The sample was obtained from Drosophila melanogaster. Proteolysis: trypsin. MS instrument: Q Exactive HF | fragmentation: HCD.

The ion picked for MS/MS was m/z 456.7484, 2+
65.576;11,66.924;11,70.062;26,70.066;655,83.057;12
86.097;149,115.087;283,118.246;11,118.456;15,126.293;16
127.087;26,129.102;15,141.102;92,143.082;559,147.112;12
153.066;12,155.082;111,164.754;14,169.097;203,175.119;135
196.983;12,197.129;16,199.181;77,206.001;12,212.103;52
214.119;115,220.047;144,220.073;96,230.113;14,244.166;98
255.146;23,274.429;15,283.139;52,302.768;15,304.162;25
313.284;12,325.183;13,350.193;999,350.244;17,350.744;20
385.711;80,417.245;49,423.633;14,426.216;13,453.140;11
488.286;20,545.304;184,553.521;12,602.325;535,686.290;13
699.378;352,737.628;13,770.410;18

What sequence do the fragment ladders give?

The precursor's neutral mass is 911.482 Da, given m/z 456.7484 and charge 2+.

y series, C-terminal residue first, counted from water plus a proton (19.018):
y1 175.119: +156.101 = R
y2 304.162: +129.043 = E
y3 417.245: +113.083 = L/I
y4 488.286: +71.041 = A
y5 545.304: +57.018 = G
y6 602.325: +57.021 = G
y7 699.378: +97.053 = P
y8 770.410: +71.032 = A
Between the last y ion and the whole peptide (MH+): 142.08 = possibly A + A

For the b series, read from the N-terminus and start from a proton (1.007):
b2 143.082: +142.075 = possibly A + A
b3 214.119: +71.037 = A

So far the sequence reads (142.075 Da)APGGALER, with masses in place of the unread parts. Each L may be isoleucine.

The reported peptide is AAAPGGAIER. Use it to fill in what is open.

142.075 Da is AA, whose residues add up to 142.074.
Whole peptide: calculated 911.482 Da, measured 911.482.

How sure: 99%
Peak labels:
y1: 175.119
y2: 304.162
y3: 417.245
y4: 488.286
y5: 545.304
y6: 602.325
y7: 699.378
y7²⁺: 350.193
y8: 770.410
y8²⁺: 385.711
b2: 143.082
b3: 214.119
a2: 115.087
internal PG-CO: 127.087
internal AP-CO: 141.102
internal PG: 155.082
internal AP: 169.097
internal PGG: 212.103
internal APGG: 283.139
Imm-P: 70.066
Imm-L/I: 86.097